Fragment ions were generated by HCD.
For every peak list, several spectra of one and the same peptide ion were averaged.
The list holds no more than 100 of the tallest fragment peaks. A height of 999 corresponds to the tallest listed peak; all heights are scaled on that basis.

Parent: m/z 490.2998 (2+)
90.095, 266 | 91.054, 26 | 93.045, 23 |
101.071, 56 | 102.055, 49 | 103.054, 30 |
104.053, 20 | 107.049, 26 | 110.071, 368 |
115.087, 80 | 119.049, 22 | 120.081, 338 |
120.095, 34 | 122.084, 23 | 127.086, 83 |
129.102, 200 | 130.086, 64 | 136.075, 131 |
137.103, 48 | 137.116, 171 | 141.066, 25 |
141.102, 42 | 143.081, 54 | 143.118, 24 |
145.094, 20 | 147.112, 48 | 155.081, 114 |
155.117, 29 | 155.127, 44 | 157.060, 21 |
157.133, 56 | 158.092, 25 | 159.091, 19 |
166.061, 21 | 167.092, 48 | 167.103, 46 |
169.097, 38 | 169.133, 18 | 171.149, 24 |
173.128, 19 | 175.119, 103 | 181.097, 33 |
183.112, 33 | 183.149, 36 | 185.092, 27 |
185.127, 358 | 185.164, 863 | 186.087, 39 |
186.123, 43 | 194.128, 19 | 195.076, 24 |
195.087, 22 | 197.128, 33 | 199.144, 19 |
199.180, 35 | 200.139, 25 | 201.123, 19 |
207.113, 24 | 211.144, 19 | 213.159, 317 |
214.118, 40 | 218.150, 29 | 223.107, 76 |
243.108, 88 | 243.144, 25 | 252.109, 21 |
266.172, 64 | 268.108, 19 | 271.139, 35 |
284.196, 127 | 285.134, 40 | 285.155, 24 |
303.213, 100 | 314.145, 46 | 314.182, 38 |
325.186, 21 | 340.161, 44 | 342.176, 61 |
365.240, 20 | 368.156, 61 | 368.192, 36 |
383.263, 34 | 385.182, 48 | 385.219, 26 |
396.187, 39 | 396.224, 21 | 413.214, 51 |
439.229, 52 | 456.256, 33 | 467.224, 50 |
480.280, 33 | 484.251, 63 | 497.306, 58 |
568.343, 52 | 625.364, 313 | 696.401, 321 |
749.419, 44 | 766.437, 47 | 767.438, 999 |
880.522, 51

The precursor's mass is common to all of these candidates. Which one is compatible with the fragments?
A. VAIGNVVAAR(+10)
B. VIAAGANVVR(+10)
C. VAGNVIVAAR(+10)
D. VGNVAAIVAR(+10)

B, which is VIAAGANVVR(+10).

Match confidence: confident
Assigned peaks: {"767.44": "y8", "185.16": "a2", "185.13": "y1", "696.40": "b8", "213.16": "b2", "625.36": "y6", "284.20": "b3", "243.11": "int. GAN", "115.09": "int. AA-28", "342.18": "int. GANV", "497.31": "y4", "143.08": "int. AA", "568.34": "y5", "880.52": "y9", "314.15": "int. AGAN", "186.12": "int. NV-28", "214.12": "int. NV", "186.09": "int. AN", "271.14": "int. AAGA", "383.26": "y3", "480.28": "y4-17", "158.09": "int. AN-28", "171.15": "int. VV-28", "285.16": "int. ANV", "199.14": "int. VV"}